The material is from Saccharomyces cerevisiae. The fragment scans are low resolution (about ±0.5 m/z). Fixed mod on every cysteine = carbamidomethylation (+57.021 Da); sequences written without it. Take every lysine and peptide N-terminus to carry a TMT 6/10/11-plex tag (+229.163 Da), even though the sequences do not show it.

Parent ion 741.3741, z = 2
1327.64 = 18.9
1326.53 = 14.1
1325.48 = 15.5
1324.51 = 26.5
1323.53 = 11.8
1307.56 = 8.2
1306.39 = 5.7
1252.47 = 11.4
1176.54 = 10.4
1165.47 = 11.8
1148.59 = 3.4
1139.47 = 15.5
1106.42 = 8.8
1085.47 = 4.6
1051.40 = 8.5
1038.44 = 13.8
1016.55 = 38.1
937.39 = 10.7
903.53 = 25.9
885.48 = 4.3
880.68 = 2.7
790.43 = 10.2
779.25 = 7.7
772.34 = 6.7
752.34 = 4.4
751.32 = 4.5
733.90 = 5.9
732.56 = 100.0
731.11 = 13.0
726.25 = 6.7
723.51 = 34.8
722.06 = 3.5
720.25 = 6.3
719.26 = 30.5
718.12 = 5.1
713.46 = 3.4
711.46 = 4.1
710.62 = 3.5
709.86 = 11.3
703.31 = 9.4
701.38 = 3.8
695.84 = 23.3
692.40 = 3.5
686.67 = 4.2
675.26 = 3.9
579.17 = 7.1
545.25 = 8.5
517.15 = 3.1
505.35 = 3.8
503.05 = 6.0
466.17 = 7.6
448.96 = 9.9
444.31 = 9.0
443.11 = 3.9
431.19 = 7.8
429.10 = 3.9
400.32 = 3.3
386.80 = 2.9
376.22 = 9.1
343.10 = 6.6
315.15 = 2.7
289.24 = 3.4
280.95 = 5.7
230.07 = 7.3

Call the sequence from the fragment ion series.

The precursor, m/z 741.3741 with charge state 2+, has neutral mass 1480.734 Da.

y ions, from the C-terminus, starting at water plus a proton (19.018):
y ion 466.17: +447.15 = an unresolved gap
y ion 579.17: +113.00 = L/I
y ion 692.40: +113.23 = L/I
y ion 779.25: +86.85 = S
y ion 937.39: +158.14 = a gap that could be A + S, or G + T
y ion 1051.40: +114.01 = N
y ion 1165.47: +114.07 = N
Step from the final y ion to the whole peptide (MH+): 316.27 = S with the terminal +229.16

b series read N-terminus first; origin at a proton (1.007):
b2 431.19: +430.18 = a gap that could be N + S, after taking off the terminal +229.16
b3 545.25: +114.06 = N
b5 703.31: +158.06 = a gap that could be A + S, or G + T
b6 790.43: +87.12 = S
b7 903.53: +113.10 = L/I
b8 1016.55: +113.02 = L/I
b9 1176.54: +159.99 = C(+57.02)
b10 1307.56: +131.02 = M
The last b ion falls 156.17 short of MH+ minus water, which corresponds to R

So far the sequence reads SNN[158.06 Da]SLLCMR, with masses in place of the unread parts. L stands for leucine or isoleucine, which have the same mass.

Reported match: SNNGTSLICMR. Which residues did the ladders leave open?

158.06: GT, 158.069 by calculation
Its calculated mass is 1480.733 Da, and the precursor gives 1480.734.

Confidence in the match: 0.99
Assigned peaks:
| m/z | ion |
|---|---|
| 466.17 | y3 |
| 579.17 | y4 |
| 692.40 | y5 |
| 779.25 | y6 |
| 937.39 | y8 |
| 1051.40 | y9 |
| 1165.47 | y10 |
| 431.19 | b2 |
| 545.25 | b3 |
| 703.31 | b5 |
| 790.43 | b6 |
| 903.53 | b7 |
| 1016.55 | b8 |
| 1176.54 | b9 |
| 1307.56 | b10 |
| 772.34 | b6-H2O |
| 885.48 | b7-H2O |
| 732.56 | precursor-H2O^2 |